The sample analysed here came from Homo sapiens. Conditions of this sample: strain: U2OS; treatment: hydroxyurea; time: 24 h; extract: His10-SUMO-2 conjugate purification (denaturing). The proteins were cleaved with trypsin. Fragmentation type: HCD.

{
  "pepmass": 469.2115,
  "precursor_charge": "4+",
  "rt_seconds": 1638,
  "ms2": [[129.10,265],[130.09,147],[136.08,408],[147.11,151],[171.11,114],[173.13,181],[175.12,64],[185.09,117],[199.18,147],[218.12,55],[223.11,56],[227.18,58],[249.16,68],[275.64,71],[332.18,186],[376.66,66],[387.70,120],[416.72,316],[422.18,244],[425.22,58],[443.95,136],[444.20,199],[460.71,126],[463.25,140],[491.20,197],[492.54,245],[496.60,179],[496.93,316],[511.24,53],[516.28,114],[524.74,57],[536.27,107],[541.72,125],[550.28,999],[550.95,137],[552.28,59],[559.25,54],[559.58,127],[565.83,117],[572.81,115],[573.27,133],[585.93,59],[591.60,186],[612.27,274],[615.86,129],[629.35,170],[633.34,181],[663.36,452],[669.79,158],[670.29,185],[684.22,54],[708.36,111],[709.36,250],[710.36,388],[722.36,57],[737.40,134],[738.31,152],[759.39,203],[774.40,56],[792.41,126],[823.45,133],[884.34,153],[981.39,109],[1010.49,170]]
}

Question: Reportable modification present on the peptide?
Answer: Yes (carbamidomethylation on C14).

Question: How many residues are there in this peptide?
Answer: 16 amino acid residues.

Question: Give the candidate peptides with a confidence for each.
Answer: TPSLHDSDNDELSC[Carbamidomethyl]RK [0.90]

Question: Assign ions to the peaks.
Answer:
m/z 147.11: y1
m/z 463.25: y3
m/z 550.28: y4
m/z 275.64: y4(2+)
m/z 663.36: y5
m/z 332.18: y5(2+)
m/z 792.41: y6
m/z 511.24: y8(2+)
m/z 612.27: y10(2+)
m/z 669.79: y11(2+)
m/z 738.31: y12(2+)
m/z 492.54: y12(3+)
m/z 559.25: y14(3+)
m/z 591.60: y15(3+)
m/z 443.95: y15(4+)
m/z 541.72: b10(2+)
m/z 129.10: y1-H2O
m/z 130.09: y1-NH3
m/z 774.40: y6-H2O
m/z 387.70: y6-H2O(2+)
m/z 171.11: a2
m/z 444.20: y15(4+)+i
m/z 670.29: y11(2+)+i